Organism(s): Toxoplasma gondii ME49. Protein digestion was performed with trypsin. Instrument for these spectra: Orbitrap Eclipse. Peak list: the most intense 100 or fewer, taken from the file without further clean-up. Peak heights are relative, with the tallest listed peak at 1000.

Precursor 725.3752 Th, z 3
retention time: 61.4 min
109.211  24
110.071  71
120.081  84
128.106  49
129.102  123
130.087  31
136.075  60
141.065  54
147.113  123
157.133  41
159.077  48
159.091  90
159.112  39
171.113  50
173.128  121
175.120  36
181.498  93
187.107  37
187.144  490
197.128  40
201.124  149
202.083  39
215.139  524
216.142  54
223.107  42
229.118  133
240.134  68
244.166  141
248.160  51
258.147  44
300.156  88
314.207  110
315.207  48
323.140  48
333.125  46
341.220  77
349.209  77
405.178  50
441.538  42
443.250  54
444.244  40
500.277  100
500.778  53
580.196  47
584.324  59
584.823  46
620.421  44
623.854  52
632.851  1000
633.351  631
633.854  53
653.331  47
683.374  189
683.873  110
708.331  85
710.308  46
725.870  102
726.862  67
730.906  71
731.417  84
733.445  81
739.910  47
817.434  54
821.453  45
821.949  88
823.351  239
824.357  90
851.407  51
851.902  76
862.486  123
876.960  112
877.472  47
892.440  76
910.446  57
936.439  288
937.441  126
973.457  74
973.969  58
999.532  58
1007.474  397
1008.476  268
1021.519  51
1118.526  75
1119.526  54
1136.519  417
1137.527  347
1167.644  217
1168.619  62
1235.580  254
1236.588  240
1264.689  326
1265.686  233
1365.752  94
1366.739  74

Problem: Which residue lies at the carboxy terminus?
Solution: Residue: lysine (K).

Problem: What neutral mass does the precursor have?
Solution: That works out to 2173.104 Da: (m/z − 1.00728) × 3.

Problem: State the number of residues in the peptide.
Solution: Its length is 20 residues.

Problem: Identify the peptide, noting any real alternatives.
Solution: VTGM[Oxidation]QYLTPPAHEALTVTTK
Match confidence: 99%
Competing matches: -

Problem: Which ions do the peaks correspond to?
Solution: imm. H 110.071, y1-H2O 129.102, y1-NH3 130.087, imm. Y 136.075, TG-H2O internal 141.065, y1 147.113, TG internal 159.077, a2 173.128, LT-CO internal 187.144, LT-H2O internal 197.128, b2 201.124, LT internal 215.139, LT internal M+1 216.142, b3-H2O 240.134, y2 248.160, b3 258.147, LTV internal 314.207, GM[Oxidation]Q internal 333.125, y3 349.209, b4 405.178, y9^2 500.277, y9^2 M+1 500.778, y11^2 584.324, y11^2 M+1 584.823, y12-H2O^2 623.854, y12^2 632.851, y12^2 M+1 633.351, y12^2 M+2 633.854, y13^2 683.374, y13^2 M+1 683.873, y14-H2O^2 730.906, y7 733.445, y14^2 739.910, y15^2 821.453, y15^2 M+1 821.949, y8 862.486, y16-NH3^2 876.960, b8-H2O 892.440, b8 910.446, y9 999.532, b9 1007.474, b9 M+1 1008.476, y11 1167.644, y12 1264.689, y12 M+1 1265.686, y13 1365.752

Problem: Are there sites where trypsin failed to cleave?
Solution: No, none.

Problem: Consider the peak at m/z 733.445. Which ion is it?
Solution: Ion y7 is the peak at m/z 733.445: the last 7 residues (ALTVTTK), charge 1+.

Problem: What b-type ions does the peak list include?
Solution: b2, b3, b4, b8 and b9.